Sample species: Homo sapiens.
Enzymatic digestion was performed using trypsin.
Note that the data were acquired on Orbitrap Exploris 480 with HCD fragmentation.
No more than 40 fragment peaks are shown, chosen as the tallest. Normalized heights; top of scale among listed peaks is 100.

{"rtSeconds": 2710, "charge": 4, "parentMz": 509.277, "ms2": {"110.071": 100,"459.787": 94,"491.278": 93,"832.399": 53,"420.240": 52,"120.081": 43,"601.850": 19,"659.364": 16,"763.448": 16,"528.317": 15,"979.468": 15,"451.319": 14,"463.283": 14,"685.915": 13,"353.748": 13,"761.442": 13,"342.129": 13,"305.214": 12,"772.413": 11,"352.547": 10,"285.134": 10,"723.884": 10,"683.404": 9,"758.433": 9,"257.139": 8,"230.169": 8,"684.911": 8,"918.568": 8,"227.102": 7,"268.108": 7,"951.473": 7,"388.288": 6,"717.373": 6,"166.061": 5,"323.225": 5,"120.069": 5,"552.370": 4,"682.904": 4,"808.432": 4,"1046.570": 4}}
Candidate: (tmtpro)-DAPQ(deam)DFHPDRVK(tmtpro)
Probability correct: 99%
Alternative assignments: none close
Chemical formula: C78[13C]14H142N20[15N]4O27
Matched intensity: 84%
Precursor neutral mass: 2033.079 Da
Peak assignments: 451.32 = y1+; 353.75 = y3++; 918.57 = y5+; 459.79 = y5++; 528.32 = y6++; 352.55 = y6+++; 601.85 = y7++; 659.36 = y8++; 723.88 = y9++; 772.41 = y10++; 420.24 = b1+; 491.28 = b2+; 717.37 = b4+; 832.40 = b5+; 979.47 = b6+; 463.28 = a2+; 951.47 = a6+; 227.10 = int. PQ(deam); 257.14 = int. FH-CO; 285.13 = int. FH; 342.13 = int. PQ(deam)D; 110.07 = Imm-H; 120.08 = Imm-F; 305.21 = cleaved tag